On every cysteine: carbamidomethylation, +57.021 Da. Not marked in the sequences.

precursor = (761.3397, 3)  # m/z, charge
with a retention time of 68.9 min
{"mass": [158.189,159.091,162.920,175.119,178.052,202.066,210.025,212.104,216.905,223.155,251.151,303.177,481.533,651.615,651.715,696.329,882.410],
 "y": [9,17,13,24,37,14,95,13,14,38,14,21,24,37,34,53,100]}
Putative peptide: HINDLEDSYGQQWTYEQR 0.90
PTMs: none | Molecular formula: C99H140N28O35 | Monoisotopic mass: 2281.0036 Da | Mass error: -2.8 ppm | Explained intensity: 48% | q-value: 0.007 | Precursor neutral mass: 2280.997 Da | Residues the ladder does not order: H1-I2, N3-Q12, T14-E16
Peak annotations: y1 +R = 175.119 | y2 +Q = 303.177 | y5 +TYE = 696.329 | y6 +W = 882.410 | b2 +HI = 251.151 | a2 = 223.155 | Imm-W = 159.091

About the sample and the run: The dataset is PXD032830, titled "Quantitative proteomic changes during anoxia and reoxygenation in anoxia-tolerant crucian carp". Experimental condition: organism: Carassius carassius. enzyme=trypsin. Recorded on Q Exactive.